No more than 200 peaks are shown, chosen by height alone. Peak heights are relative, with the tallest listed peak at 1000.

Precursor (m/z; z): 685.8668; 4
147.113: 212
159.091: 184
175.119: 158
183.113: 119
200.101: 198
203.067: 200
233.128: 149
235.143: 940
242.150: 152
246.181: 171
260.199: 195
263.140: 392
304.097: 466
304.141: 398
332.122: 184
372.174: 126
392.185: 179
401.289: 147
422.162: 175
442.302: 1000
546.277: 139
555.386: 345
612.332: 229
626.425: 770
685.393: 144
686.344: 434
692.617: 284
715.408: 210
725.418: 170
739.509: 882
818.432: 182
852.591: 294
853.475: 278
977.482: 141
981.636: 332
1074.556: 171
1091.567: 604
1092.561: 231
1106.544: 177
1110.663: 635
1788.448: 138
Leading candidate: QQLEILQLAQAQGLDPPSHHFELK - 90%
Modified residues: none | Calculated mass: 2739.4344 Da | Mass error: +1.3 ppm | Explained intensity: 19% | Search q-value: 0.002 | Protein match: Coiled-coil and C2 domain-containing protein 1B (CC2D1B, F1N7R5) | Taxon: Bos taurus | Stretches of unproven order: Q1-I5, L8-D15, P16-E22
Interpreted peaks: 147.113 is y1 | 260.199 is y2 | 546.277 is y9^2 | 612.332 is b5 | 725.418 is b6 | 853.475 is b7 | 977.482 is y8-NH3 | 1074.556 is y9-NH3 | 1091.567 is y9 | 1092.561 is y9 M+1

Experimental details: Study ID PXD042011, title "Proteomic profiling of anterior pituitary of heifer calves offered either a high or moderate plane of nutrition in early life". Origin (species): Bos taurus. Conditions of this sample: material: anterior pituitary; time: 21 weeks of age. The protein sample was treated with trypsin for digestion. Spectra from Q Exactive HF, fragmentation method HCD.